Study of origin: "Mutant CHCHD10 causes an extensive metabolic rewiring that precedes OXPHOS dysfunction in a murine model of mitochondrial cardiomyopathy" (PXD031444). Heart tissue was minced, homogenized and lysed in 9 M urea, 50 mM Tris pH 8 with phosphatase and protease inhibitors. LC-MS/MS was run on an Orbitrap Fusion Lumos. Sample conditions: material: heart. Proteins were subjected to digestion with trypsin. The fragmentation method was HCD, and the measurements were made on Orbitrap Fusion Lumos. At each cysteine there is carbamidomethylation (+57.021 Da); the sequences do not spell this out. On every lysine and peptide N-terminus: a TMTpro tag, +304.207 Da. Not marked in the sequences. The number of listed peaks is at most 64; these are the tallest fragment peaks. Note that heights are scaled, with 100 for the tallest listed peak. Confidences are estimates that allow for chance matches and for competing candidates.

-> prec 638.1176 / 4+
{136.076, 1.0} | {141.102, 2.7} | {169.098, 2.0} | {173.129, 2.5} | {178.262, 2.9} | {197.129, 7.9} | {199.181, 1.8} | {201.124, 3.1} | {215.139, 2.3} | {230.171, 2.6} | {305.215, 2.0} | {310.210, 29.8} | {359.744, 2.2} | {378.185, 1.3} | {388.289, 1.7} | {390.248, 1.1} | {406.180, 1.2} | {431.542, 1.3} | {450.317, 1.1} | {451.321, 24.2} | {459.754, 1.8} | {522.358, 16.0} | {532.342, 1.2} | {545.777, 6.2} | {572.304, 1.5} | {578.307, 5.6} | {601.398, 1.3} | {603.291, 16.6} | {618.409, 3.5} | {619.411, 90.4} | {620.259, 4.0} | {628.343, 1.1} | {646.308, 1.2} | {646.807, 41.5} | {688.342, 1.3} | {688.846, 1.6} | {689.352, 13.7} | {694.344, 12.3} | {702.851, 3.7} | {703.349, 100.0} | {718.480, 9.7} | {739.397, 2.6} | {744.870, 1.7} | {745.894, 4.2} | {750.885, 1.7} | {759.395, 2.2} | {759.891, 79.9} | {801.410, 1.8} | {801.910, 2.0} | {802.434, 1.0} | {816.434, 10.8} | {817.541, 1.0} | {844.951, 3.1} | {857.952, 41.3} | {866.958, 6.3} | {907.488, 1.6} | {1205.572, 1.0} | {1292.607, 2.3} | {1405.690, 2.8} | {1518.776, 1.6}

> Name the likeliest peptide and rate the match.
* RAEQEGDDSLLITVVPAK, 0.99

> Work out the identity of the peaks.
{"141.102": "internal-PA-CO", "169.098": "internal-PA", "173.129": "internal-SL-CO", "197.129": "internal-VP", "201.124": "internal-SL", "215.139": "internal-IT", "305.215": "whole tag", "310.210": "y3++", "359.744": "y4++", "451.321": "y1+", "459.754": "b5++", "522.358": "y2+", "545.777": "b7++", "601.398": "y3-H2O+", "603.291": "b8++", "619.411": "y3+", "646.807": "b9++", "694.344": "b10-H2O++", "703.349": "b10++", "718.480": "y4+", "750.885": "b11-H2O++", "759.891": "b11++", "816.434": "b12++", "817.541": "y5+", "857.952": "b13-H2O++", "866.958": "b13++", "907.488": "b14-H2O++", "1205.572": "b8+", "1292.607": "b9+", "1405.690": "b10+", "1518.776": "b11+"}

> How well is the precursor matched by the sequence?
The theoretical m/z is 638.1162, which gives an error of +2.2 ppm.

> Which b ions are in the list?
b5, b7, b8, b9, b10, b11, b12 and b13.